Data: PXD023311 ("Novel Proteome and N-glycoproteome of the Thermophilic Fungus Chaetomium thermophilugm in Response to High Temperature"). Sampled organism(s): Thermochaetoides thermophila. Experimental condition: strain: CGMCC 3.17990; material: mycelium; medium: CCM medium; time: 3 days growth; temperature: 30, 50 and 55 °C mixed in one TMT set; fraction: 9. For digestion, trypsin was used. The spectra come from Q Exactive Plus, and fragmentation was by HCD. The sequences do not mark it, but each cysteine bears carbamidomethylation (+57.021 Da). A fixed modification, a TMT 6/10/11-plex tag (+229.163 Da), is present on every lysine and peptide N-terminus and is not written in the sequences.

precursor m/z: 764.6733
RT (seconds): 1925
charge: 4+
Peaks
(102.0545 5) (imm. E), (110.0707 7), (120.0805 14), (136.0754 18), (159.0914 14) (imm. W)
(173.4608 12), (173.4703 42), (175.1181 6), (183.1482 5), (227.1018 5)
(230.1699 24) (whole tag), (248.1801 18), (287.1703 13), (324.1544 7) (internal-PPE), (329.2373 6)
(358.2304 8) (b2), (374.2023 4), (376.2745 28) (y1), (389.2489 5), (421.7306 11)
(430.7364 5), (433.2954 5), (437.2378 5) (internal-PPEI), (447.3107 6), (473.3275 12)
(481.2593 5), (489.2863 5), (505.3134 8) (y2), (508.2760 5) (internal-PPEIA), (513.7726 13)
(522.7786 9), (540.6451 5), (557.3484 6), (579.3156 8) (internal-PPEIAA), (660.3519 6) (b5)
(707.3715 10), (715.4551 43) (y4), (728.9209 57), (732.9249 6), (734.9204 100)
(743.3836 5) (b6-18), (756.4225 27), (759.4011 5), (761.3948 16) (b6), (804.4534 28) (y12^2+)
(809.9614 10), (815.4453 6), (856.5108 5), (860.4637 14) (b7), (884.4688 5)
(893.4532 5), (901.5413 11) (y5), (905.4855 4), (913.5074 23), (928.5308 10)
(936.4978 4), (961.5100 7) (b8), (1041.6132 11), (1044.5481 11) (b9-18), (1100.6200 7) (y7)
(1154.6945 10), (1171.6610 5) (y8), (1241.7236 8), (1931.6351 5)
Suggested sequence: GATSNTVTTISSVPPEIAAQWPLEK [0.99]
Elemental formula: C131[13C]8H225N31[15N]2O43
Error: -0.1 ppm
Intensity explained: 33%
Source protein: mitogen-activated protein kinase (CTHT_0016570, G0S2A7)
Residues: 201-225
Residues whose order the peaks leave open: G1-A2, T3-N5, T9-V13, P14-I17, A19-Q20, P22-L23